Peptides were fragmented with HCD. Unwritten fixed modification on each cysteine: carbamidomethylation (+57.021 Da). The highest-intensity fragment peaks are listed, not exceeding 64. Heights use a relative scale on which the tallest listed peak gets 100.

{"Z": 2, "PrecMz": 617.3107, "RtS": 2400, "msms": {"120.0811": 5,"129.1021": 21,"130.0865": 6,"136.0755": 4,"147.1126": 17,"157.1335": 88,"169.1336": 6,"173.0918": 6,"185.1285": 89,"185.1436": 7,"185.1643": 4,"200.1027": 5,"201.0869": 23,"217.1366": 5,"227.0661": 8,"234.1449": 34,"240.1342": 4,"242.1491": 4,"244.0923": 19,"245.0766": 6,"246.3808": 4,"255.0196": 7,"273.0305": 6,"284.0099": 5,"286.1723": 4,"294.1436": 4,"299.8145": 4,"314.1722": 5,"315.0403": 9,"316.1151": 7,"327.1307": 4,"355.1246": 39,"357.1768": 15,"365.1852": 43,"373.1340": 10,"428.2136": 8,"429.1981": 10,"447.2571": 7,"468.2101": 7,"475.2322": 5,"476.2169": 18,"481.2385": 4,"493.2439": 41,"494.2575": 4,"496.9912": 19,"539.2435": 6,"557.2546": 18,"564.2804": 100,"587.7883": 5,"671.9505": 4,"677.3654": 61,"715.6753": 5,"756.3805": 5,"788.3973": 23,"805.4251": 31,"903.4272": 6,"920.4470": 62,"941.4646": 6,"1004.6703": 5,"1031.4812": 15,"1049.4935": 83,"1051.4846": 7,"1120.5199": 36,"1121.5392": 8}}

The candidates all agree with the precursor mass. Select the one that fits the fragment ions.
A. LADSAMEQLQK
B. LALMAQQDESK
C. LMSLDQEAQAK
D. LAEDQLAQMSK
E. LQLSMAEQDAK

LAEDQLAQMSK (D). In terms of matched b and y ions, the counts are 4 for A, 5 for B, 2 for C, 13 for D and 3 for E.

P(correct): 0.99
What each peak is: y1-H2O (129.1021) | y1-NH3 (130.0865) | y1 (147.1126) | a2 (157.1335) | AE-CO internal (173.0918) | b2 (185.1285) | AQ internal (200.1027) | AE internal (201.0869) | ED-H2O internal (227.0661) | y2 (234.1449) | QL internal (242.1491) | DQ internal (244.0923) | ED internal (245.0766) | b3 (314.1722) | AED internal (316.1151) | EDQ-H2O internal (355.1246) | DQL internal (357.1768) | y3 (365.1852) | EDQ internal (373.1340) | DQLA internal (428.2136) | b4 (429.1981) | y4-H2O (475.2322) | y4-NH3 (476.2169) | y4 (493.2439) | b5-H2O (539.2435) | b5 (557.2546) | y5 (564.2804) | y6 (677.3654) | y7-NH3 (788.3973) | y7 (805.4251) | y8-NH3 (903.4272) | y8 (920.4470) | y9-H2O (1031.4812) | y9 (1049.4935)